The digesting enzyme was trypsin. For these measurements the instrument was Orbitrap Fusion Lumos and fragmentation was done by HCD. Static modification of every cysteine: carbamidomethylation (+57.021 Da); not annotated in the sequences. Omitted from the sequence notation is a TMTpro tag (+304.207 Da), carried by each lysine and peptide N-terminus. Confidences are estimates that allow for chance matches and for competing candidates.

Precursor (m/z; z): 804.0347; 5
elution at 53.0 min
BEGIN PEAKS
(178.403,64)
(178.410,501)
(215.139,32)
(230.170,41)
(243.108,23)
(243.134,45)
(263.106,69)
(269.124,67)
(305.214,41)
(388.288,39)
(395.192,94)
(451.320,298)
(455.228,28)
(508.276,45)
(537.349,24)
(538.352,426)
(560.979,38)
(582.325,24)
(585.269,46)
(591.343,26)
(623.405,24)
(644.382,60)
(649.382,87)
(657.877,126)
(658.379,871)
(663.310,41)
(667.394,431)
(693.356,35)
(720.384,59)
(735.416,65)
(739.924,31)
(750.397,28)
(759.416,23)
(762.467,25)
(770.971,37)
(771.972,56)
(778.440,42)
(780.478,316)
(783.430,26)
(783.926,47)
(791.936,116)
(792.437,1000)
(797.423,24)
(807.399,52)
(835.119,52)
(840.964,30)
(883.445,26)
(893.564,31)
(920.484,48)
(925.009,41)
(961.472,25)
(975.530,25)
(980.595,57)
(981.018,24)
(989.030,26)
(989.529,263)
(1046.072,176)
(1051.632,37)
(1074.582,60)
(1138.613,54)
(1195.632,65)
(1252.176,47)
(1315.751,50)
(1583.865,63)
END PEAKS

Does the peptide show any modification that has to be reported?
No modifications to list.

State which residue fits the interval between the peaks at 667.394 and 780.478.
Subtraction gives 113.084, which matches the residue mass of leucine or isoleucine (L/I) (113.084).

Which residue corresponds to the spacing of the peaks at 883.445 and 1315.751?
gap=432.306; residue=lysine (K) with a TMTpro tag; residue mass=432.302

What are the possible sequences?
TGQEYKPGNPPAEIGQNISSNSSASILESK [99%]

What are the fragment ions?
b9++: 792.437
b6++: 658.379
y3: 667.394
y2: 538.352
y4: 780.478
y1: 451.320
b13++: 989.529
b14++: 1046.072
PPAE internal: 395.192
y3-H2O: 649.382
PGN internal: 269.124
b8++: 735.416
b17++: 1195.632
b9: 1583.865
b15++: 1074.582
b4: 720.384
y6: 980.595
b16++: 1138.613
b6: 1315.751
b18++: 1252.176
b9-NH3++: 783.926
EI internal: 243.134
PPAEI internal: 508.276
intact tag: 305.214
b12++: 925.009
y7: 1051.632
EI-CO internal: 215.139
y5: 893.564
b10++: 840.964
b3: 591.343
b5: 883.445
b9-H2O++: 783.430
y4-H2O: 762.467
b13-NH3++: 981.018
QN internal: 243.108